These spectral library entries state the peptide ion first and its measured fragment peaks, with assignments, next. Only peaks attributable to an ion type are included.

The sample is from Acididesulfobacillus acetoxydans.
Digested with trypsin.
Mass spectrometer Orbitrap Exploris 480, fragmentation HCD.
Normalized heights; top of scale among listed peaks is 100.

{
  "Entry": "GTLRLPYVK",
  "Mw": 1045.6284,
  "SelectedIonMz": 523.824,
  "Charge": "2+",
  "mz": [129.1029, 129.1147, 130.0869, 136.0765, 147.1136, 246.1822, 261.1245, 310.6986, 319.7042, 392.2329, 401.2398, 428.2650, 506.3012, 514.8203, 541.3471, 619.3874, 758.4658, 773.4693, 801.4659, 872.5394, 888.5751, 900.5353],
  "intensity": [44, 3, 37, 6, 62, 17, 4, 4, 24, 3, 7, 8, 10, 8, 18, 5, 4, 26, 100, 48, 4, 49],
  "ann": ["y(1)-H2O+", "imm(R)", "y(1)-NH3+", "imm(Y)", "y(1)+", "y(2)+", "int PY", "b(6)-H2O++", "b(6)++", "b(7)-H2O++", "b(7)++", "b(4)+", "y(4)+", "p-H2O++", "b(5)+", "y(5)+", "y(6)-NH3+", "a(7)+", "b(7)+", "a(8)+", "y(7)+", "b(8)+"]
}
Probability correct: 99%

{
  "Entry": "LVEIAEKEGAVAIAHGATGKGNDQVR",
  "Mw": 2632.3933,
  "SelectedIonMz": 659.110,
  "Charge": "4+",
  "mz": [158.0936, 175.1200, 185.1657, 213.1612, 257.1620, 274.1891, 314.1722, 342.2019, 551.7836, 620.3155, 630.8394, 655.8323, 688.3396, 712.3835, 727.0511, 747.8974, 764.7432, 765.0811, 807.7643, 861.4584, 925.9811, 1090.0735],
  "intensity": [12, 100, 42, 18, 21, 8, 26, 10, 11, 14, 11, 18, 7, 12, 21, 12, 7, 14, 38, 12, 13, 7],
  "ann": ["y(1)-NH3+", "y(1)+", "a(2)+", "b(2)+", "y(2)-NH3+", "y(2)+", "int EIA", "b(3)+", "y(11)++", "y(12)++", "y(25)++++", "y(13)++", "y(6)+", "y(14)++", "y(22)+++", "y(15)++", "y(23)+++", "y(23)+++ M+1", "y(24)+++", "y(18)++", "y(19)++", "y(22)++"]
}
Probability correct: 99%

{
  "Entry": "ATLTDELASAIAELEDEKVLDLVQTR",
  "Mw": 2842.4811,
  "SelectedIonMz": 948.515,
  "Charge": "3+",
  "mz": [102.0556, 173.0938, 268.1686, 404.2254, 459.2118, 502.2544, 616.3774, 731.4047, 779.4354, 844.4849, 879.4794, 879.9783, 936.0204, 943.5502, 971.5346, 972.0359, 1015.0569, 1015.5596, 1050.5850, 1107.1184, 1107.6138, 1229.1477, 1279.6726, 1444.7847],
  "intensity": [15, 23, 44, 21, 22, 20, 47, 19, 18, 41, 31, 43, 25, 35, 24, 39, 60, 100, 82, 36, 66, 39, 50, 22],
  "ann": ["imm(E)", "b(2)+", "b(3)-H2O+", "y(3)+", "int LTDE", "b(5)+", "y(5)+", "y(6)+", "y(13)++", "y(7)+", "y(15)++", "y(15)++ M+1", "y(16)++", "y(8)+", "y(17)++", "y(17)++ M+1", "y(18)++", "y(18)++ M+1", "y(19)++", "y(20)++", "y(20)++ M+1", "y(22)++", "y(23)++", "y(12)+"]
}
Probability correct: 90%

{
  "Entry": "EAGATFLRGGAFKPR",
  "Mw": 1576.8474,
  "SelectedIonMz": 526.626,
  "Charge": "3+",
  "mz": [120.0817, 173.0925, 175.1210, 183.0774, 412.1866, 444.7651, 501.3075, 520.6179, 520.9550, 574.8409, 625.3650, 660.8856, 661.3899, 680.3887, 689.3955, 724.9127, 732.4185],
  "intensity": [7, 22, 7, 19, 8, 11, 30, 8, 11, 67, 100, 12, 12, 10, 84, 12, 7],
  "ann": ["imm(F)", "a(2)+", "y(1)+", "b(2)-H2O+", "b(5)-H2O+", "y(8)++", "y(9)++", "p-H2O+++", "p-NH3+++", "y(10)++", "y(11)++", "y(12)++", "y(12)++ M+1", "y(13)-H2O++", "y(13)++", "y(14)++", "y(7)+"]
}
Probability correct: 99%